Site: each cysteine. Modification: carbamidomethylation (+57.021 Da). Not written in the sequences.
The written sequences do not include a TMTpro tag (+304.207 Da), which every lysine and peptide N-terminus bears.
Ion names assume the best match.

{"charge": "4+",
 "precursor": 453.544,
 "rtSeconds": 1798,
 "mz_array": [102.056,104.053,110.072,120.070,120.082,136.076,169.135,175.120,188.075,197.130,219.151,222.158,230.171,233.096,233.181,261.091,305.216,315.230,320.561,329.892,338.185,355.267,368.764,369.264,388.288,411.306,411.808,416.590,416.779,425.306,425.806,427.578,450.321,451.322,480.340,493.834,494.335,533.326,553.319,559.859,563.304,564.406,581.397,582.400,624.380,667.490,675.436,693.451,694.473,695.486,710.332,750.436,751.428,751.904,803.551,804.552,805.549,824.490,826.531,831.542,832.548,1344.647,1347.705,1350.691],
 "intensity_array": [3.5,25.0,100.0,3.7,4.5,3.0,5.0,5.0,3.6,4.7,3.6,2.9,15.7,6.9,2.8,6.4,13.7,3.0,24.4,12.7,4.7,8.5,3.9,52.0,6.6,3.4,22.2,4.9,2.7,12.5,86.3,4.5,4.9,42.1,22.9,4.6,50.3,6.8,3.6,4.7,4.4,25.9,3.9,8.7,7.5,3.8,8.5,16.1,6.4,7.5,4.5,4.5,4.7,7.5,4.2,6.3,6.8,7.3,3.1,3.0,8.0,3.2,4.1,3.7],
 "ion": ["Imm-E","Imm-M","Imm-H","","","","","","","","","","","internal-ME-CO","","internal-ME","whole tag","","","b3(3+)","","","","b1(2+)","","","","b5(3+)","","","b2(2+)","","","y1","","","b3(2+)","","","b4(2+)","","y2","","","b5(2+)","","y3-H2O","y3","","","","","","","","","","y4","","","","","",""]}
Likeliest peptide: KLHMELK [near certain, 99%]
Elemental formula: C64[13C]21H146N14[15N]6O19S | Theoretical neutral mass: 1810.1320 Da | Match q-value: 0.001 | Protein match: Rho-associated protein kinase 2 (Rock2, P70336) | Protein positions: 1065-1071 | Species: Mus musculus | Observed mass: 1810.147 Da | Order not fixed by the main ion series: none

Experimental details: The sample originates from Mus musculus. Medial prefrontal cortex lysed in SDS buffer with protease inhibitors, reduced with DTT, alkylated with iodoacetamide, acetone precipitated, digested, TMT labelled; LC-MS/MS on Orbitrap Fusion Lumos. Experimental condition: material: medial prefrontal cortex. Digestion was done with trypsin. The mass spectrometer was Orbitrap Fusion Lumos.